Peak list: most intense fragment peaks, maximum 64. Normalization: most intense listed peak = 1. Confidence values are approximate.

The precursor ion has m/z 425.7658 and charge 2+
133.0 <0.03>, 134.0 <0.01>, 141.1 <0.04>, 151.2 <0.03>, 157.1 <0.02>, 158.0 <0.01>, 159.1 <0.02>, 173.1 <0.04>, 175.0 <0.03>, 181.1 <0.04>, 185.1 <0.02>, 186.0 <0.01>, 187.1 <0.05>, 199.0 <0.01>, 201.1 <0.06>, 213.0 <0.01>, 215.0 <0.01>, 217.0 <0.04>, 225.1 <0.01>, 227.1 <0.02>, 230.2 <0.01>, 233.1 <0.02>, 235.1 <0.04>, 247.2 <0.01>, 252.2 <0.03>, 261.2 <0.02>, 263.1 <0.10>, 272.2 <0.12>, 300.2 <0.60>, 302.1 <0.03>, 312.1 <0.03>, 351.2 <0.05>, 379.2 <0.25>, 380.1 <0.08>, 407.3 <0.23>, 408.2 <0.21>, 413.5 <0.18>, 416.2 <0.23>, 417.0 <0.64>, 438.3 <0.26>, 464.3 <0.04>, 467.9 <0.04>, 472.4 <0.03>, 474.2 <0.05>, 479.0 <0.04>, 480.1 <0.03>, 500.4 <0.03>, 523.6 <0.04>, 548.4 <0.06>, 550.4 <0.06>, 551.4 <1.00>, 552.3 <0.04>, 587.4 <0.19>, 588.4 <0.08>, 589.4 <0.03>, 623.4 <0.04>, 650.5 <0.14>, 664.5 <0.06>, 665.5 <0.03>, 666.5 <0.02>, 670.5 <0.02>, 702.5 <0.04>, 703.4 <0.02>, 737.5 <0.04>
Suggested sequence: LWISVAR(+6.02), probability 0.99
Mods: a heavy SILAC label on R7; Monoisotopic mass: 849.5168 Da; Mass error: +0.3 ppm; Matched intensity: 52%; Bond coverage: 5 of 6; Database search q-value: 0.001; Taxon: Homo sapiens
Peak labels:
immonium W	159.1
y2	252.2
a2	272.2
b2	300.2
y3	351.2
b3	413.5
p-H2O 2+	417.0
y4	438.3
a4	472.4
b4	500.4
y5	551.4
y5 isotope	552.3
y6	737.5

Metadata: Sample source (organism): Homo sapiens. The peptides come from proteins digested with trypsin. The instrument was LTQ Orbitrap Elite. The fragment scans are low resolution (about ±0.5 m/z).